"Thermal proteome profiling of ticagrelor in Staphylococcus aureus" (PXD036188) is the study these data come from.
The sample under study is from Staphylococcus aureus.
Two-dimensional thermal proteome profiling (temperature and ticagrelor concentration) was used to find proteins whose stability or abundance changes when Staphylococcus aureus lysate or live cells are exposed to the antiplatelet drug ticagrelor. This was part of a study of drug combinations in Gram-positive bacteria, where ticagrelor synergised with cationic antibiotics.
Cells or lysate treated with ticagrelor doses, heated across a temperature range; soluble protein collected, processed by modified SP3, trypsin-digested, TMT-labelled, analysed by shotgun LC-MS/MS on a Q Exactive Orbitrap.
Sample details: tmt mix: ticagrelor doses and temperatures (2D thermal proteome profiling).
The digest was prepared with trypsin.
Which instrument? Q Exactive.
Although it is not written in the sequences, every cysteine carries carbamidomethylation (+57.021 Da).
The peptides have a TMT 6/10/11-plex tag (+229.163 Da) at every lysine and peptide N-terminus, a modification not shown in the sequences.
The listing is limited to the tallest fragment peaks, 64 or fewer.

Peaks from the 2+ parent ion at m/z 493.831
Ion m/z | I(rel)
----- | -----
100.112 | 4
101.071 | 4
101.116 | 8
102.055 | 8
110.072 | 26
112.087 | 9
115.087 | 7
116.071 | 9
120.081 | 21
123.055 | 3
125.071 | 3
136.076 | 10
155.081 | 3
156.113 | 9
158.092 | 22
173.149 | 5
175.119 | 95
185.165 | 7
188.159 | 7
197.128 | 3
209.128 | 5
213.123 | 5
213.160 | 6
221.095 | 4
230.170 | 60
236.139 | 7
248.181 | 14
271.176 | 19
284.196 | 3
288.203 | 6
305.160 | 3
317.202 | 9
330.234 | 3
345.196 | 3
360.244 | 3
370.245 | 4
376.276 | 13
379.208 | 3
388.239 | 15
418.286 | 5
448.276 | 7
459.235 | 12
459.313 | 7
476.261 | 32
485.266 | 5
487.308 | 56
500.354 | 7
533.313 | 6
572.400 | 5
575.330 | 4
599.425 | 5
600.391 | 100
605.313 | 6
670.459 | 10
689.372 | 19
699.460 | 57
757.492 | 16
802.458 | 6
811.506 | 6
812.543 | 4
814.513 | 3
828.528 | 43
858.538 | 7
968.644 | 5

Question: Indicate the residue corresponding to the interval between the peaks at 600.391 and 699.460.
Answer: Measured gap 99.069 versus residue mass 99.068: a match to valine (V).

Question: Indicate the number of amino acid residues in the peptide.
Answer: It has 7 residues.

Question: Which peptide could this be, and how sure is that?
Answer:
#1 SAVLVIR (firm)

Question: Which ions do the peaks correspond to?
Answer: [(112.087, "Imm-R-17"), (158.092, "y1-17"), (175.119, "y1"), (185.165, "internal VL-28"), (213.160, "internal VL"), (230.170, "intact tag"), (271.176, "y2-17"), (284.196, "internal AVL"), (288.203, "y2"), (317.202, "b1"), (360.244, "a2"), (370.245, "y3-17"), (388.239, "b2"), (459.313, "a3"), (487.308, "b3"), (500.354, "y4"), (572.400, "a4"), (599.425, "y5"), (600.391, "b4"), (670.459, "y6"), (699.460, "b5"), (812.543, "b6")]

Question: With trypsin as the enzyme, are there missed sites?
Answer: Missed cleavages: none.

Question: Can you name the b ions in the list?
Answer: b1, b2, b3, b4, b5 and b6.

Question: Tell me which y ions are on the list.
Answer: y1, y2, y4, y5 and y6.

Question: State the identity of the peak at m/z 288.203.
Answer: Ion: y2. m/z: 288.203. Corresponds to the last 2 residues (IR), charge 1+.